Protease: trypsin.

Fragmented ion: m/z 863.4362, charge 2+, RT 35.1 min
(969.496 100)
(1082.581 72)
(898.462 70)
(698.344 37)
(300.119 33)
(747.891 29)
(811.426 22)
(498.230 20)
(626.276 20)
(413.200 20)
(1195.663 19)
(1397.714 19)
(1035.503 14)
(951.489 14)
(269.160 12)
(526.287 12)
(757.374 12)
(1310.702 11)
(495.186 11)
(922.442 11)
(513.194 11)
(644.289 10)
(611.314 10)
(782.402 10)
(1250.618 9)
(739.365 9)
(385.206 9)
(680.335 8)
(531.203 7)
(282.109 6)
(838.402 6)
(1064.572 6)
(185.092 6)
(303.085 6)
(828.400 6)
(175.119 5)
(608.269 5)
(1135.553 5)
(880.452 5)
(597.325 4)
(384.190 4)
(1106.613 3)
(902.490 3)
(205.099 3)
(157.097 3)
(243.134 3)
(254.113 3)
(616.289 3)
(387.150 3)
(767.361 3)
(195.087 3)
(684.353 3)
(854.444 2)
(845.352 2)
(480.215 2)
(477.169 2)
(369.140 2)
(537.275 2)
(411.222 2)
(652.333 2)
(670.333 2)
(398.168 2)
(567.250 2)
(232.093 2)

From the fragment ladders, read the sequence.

Precursor neutral mass is 1724.858 Da (m/z 863.4362, charge state 2+).

From the C-terminus, the y series, with water plus one proton (19.018) as its origin:
y2 269.160: +250.142 = a mass that would fit H + L/I
y3 384.190: +115.030 = D
y4 498.230: +114.040 = N
y5 611.314: +113.084 = L/I
y6 698.344: +87.030 = S
y7 811.426: +113.082 = L/I
y8 898.462: +87.036 = S
y9 969.496: +71.034 = A
y10 1082.581: +113.085 = L/I
y11 1195.663: +113.082 = L/I
y12 1310.702: +115.039 = D
y13 1397.714: +87.012 = S
End of the y ladder to MH+: 328.15 = residues left unassigned

b ions in order from the N-terminus, measured from a proton (1.007):
b 232.093: +231.086 = a mass that would fit C + K, or C + Q
b 531.203: +299.110 = residues left unassigned
b 644.289: +113.086 = L/I
b 757.374: +113.085 = L/I
b 828.400: +71.026 = A

Between the cleavages of b 232.093 and y 1397.714, by the precursor mass: 97.07 = P

So far the sequence reads (231.086 Da)PSDLLASLSLND(250.142 Da), with masses in place of the unread parts. Read L as L or I.

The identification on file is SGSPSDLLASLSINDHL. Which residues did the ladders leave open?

The gap of 231.086 is SGS, calculated 231.086.
The gap of 250.142 is HL, calculated 250.143.
Its calculated mass is 1724.858 Da, and the precursor gives 1724.858.

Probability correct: 99%
Labelled peaks:
* 157.097 = SP-CO internal
* 185.092 = SP internal
* 232.093 = b3
* 269.160 = y2
* 282.109 = PSD-H2O internal
* 300.119 = PSD internal
* 384.190 = y3
* 387.150 = SPSD internal
* 398.168 = b5-H2O
* 413.200 = PSDL internal
* 480.215 = y4-H2O
* 498.230 = y4
* 513.194 = b6-H2O
* 526.287 = PSDLL internal
* 531.203 = b6
* 597.325 = PSDLLA internal
* 611.314 = y5
* 616.289 = a7
* 626.276 = b7-H2O
* 644.289 = b7
* 680.335 = y6-H2O
* 698.344 = y6
* 739.365 = b8-H2O
* 747.891 = y14++
* 757.374 = b8
* 782.402 = y15-H2O++
* 811.426 = y7
* 828.400 = b9
* 880.452 = y8-H2O
* 898.462 = y8
* 951.489 = y9-H2O
* 969.496 = y9
* 1064.572 = y10-H2O
* 1082.581 = y10
* 1195.663 = y11
* 1310.702 = y12
* 1397.714 = y13